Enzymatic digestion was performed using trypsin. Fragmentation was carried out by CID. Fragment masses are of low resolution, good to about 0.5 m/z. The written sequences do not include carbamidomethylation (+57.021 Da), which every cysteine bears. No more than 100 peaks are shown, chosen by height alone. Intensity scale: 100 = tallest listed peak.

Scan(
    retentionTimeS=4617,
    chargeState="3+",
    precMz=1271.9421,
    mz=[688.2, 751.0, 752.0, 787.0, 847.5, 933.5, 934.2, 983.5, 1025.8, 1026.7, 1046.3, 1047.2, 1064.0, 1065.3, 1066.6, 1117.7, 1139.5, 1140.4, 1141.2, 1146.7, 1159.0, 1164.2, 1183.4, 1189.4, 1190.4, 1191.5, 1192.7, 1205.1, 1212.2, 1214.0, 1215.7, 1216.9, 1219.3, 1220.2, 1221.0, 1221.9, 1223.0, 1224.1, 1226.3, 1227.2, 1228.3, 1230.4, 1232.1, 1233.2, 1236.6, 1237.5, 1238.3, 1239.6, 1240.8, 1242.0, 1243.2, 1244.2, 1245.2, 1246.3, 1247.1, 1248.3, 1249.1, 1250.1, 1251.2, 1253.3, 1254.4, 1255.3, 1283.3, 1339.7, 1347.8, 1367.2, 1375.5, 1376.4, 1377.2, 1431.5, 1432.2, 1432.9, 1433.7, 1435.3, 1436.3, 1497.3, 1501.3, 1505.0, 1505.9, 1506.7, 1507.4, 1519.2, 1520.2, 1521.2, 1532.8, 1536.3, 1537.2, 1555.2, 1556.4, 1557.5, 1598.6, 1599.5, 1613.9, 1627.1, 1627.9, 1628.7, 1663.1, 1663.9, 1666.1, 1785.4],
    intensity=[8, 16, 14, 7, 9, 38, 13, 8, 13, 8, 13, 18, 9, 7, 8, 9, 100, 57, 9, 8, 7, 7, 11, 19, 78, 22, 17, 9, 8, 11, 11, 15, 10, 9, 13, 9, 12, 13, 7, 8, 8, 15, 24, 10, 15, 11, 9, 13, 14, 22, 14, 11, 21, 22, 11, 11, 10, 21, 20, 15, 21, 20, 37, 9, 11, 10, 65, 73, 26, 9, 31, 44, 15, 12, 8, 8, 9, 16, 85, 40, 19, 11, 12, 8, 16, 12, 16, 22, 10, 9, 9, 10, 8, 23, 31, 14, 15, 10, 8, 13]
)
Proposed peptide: FVENAGSVFLGQWTPESVGDYASGTNHVLPTSGYAR
How sure: 0.90
Formula: C171H249N45O55
Precursor error: -0.7 ppm
Matched intensity: 29%
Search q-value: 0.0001
Residues the ladder does not order: F1-N4, A5-G6, G11-Q12, P15-V18, G19-G24, T25-R36
Fragment assignments:
688.2 → b(7)-17
847.5 → y(16)^2+ or y(8)-17
933.5 → y(18)^2+
1066.6 → y(30)^3+
1139.5 → y(22)^2+
1190.4 → y(23)^2+
1250.1 → b(24)^2+
1283.3 → y(24)^2+
1375.5 → y(26)^2+
1432.2 → y(27)^2+
1505.9 → y(28)^2+
1555.2 → y(29)^2+
1663.1 → y(32)^2+